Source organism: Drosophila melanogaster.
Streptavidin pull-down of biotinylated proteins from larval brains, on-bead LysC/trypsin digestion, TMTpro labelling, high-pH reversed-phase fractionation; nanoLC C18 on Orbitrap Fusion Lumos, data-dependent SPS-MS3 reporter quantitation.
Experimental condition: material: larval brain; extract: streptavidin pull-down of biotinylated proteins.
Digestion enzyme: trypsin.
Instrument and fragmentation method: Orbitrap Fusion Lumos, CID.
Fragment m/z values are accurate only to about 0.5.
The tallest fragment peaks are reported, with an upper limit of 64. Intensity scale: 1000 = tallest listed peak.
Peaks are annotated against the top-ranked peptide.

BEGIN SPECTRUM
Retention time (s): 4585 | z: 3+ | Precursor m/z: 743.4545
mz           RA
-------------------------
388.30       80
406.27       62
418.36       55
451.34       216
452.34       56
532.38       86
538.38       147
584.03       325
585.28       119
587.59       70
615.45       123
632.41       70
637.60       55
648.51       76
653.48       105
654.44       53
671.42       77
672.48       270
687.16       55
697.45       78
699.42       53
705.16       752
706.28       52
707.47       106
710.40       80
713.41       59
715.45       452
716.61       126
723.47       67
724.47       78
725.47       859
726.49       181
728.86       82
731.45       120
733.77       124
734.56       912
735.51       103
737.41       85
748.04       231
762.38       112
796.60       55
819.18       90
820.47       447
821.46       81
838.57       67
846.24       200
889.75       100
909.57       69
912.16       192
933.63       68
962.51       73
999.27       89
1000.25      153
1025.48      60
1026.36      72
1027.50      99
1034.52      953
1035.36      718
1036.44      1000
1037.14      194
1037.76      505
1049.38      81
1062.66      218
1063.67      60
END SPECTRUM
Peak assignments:
451.34,y_1
538.38,y_2
734.56,y_4
584.03,y_5^2
648.51,y_6^2
705.16,y_7^2
762.38,y_8^2
819.18,y_9^2
912.16,y_10^2
406.27,b_1
820.47,b_4
933.63,b_5
1062.66,b_6
748.04,b_7^2
796.60,b_8^2
846.24,b_9^2
889.75,b_10^2
452.34,y_1 isotope
735.51,y_4 isotope
821.46,b_4 isotope
1063.67,b_6 isotope
Sequence: (+304.21)-TWLDLEK(+304.21)PVSK(+304.21)
Assignment confidence: 99%
Calculated monoisotopic mass: 2227.3398 Da
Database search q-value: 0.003
Stretches of unproven order: none